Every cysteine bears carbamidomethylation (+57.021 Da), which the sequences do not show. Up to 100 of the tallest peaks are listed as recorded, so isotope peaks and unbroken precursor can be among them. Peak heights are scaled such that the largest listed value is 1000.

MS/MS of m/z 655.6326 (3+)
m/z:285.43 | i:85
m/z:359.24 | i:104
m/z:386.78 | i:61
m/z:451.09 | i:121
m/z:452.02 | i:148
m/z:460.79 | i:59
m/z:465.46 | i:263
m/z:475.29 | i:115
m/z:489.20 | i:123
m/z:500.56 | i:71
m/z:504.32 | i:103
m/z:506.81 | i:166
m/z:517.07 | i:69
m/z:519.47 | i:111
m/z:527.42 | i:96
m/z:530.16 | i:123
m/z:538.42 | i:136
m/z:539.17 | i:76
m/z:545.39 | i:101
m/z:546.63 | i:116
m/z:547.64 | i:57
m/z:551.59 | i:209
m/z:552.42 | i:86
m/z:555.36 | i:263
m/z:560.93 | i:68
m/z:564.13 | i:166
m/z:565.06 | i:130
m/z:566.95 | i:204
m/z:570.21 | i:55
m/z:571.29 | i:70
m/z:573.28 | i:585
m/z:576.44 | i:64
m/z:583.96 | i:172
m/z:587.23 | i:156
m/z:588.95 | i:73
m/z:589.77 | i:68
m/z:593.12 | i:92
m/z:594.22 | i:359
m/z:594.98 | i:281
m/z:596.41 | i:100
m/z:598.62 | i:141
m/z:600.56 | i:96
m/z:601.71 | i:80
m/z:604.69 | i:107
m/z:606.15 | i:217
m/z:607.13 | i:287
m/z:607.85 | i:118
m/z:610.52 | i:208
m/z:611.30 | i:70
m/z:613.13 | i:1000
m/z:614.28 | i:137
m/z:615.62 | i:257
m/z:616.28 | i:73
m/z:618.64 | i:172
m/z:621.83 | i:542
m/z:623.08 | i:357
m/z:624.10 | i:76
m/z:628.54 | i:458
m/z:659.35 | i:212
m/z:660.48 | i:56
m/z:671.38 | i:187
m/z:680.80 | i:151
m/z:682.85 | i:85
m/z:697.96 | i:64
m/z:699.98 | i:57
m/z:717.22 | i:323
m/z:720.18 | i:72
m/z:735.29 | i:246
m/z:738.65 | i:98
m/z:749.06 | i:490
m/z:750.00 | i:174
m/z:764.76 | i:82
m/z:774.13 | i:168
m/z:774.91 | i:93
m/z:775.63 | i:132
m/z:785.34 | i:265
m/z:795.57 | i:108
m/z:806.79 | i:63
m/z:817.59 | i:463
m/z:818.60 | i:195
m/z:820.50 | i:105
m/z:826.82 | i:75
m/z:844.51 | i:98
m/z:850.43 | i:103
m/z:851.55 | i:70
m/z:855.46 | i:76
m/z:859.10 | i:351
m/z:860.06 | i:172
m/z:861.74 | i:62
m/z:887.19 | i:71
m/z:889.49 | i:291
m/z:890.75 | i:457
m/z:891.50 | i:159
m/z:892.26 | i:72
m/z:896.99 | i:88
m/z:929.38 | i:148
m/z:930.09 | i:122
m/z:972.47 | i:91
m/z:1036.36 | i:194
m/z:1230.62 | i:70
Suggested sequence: AIM(+15.99)HHEGHM(+15.99)DDGLNLSR [confident, 99%]
Calculated monoisotopic mass: 1963.8629 Da
Cleavages seen: 10 of 16
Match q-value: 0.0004
From protein: Ryanodine receptor 2 (Ryr2, E9Q401)
Position in protein: 391-407
Neutral mass: 1963.876 Da
Interpreted peaks: 489.20 [y4]; 659.35 [y6]; 889.49 [y8]; 1036.36 [y9]; 1230.62 [y11]; 615.62 [y11 2+]; 749.06 [y13 2+]; 817.59 [y14 2+]; 890.75 [y15 2+]; 594.22 [y15 3+]; 606.15 [b5]; 735.29 [b6]; 929.38 [b8]; 465.46 [b8 2+]; 596.41 [b10 2+]; 451.09 [b4-H2O]; 717.22 [b6-H2O]; 587.23 [y10 2+ or b10-H2O 2+]; 660.48 [y6 M+1]

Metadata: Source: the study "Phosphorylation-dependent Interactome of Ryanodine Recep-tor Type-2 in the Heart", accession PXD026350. The specimen is from Mus musculus. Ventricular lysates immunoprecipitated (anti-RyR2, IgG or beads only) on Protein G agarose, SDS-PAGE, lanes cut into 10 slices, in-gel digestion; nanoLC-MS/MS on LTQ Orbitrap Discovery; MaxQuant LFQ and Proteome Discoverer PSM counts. Sample conditions: material: heart ventricle lysate. For digestion, trypsin was used. Fragment spectra were generated by CID and measured on LTQ Orbitrap Discovery. Fragment masses are of low resolution, good to about 0.5 m/z.